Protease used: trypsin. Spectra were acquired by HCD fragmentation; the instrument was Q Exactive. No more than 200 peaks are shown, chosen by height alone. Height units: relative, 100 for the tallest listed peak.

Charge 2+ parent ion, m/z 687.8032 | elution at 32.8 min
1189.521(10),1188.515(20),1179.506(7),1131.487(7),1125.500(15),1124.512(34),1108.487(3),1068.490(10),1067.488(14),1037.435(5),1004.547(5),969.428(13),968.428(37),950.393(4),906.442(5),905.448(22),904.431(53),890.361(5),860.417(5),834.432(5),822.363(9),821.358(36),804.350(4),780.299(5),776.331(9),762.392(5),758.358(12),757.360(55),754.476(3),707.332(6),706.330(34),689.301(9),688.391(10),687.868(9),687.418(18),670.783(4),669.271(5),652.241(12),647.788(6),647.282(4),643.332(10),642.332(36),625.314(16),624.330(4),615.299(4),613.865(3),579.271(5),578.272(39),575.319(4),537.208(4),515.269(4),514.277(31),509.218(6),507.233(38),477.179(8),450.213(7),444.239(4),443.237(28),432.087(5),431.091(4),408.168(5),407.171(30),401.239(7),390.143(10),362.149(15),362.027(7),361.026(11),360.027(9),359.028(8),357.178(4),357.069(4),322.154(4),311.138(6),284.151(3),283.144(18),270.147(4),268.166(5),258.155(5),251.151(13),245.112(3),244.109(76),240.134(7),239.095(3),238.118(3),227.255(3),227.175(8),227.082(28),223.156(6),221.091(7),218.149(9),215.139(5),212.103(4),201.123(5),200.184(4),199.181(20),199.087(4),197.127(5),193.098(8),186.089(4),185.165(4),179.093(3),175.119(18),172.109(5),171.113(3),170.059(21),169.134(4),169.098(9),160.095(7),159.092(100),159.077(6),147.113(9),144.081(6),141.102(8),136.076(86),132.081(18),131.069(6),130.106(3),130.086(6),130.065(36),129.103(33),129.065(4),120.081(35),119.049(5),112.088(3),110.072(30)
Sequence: WGYFDQAGQM[+15.9949]R (prob. 99%)
PTMs: oxidation on M10
Formula: C61H83N17O18S
Theoretical neutral mass: 1373.5823 Da
Matched intensity: 56%
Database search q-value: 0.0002
Order not shown by the fragments: none
Labelled peaks: {"159.092": "Imm-W", "136.076": "Imm-Y", "244.109": "b2+", "757.360": "y7-CH4SO+", "904.431": "y8-CH4SO+", "578.272": "y5+", "507.233": "y4+", "968.428": "y8+", "642.332": "y6-CH4SO+", "821.358": "y7+", "120.081": "Imm-F", "1124.512": "y10-CH4SO+", "706.330": "y6+", "514.277": "y5-CH4SO+", "407.171": "b3+", "443.237": "y4-CH4SO+", "1188.515": "y10+", "175.119": "y1+", "1067.488": "y9-CH4SO+", "969.428": "y8+ isotope", "758.358": "y7-CH4SO+ isotope", "1068.490": "y9-CH4SO+ isotope", "643.332": "y6-CH4SO+ isotope", "1189.521": "y10+ isotope", "822.363": "y7+ isotope", "160.095": "Imm-W isotope", "1131.487": "y9+", "450.213": "y3+", "707.332": "y6+ isotope", "669.271": "b5+", "579.271": "y5+ isotope", "258.155": "y2-CH4SO+", "780.299": "b6-NH3+", "322.154": "y2+", "444.239": "y4-CH4SO+ isotope", "245.112": "b2+ isotope", "112.088": "Imm-R-NH3"}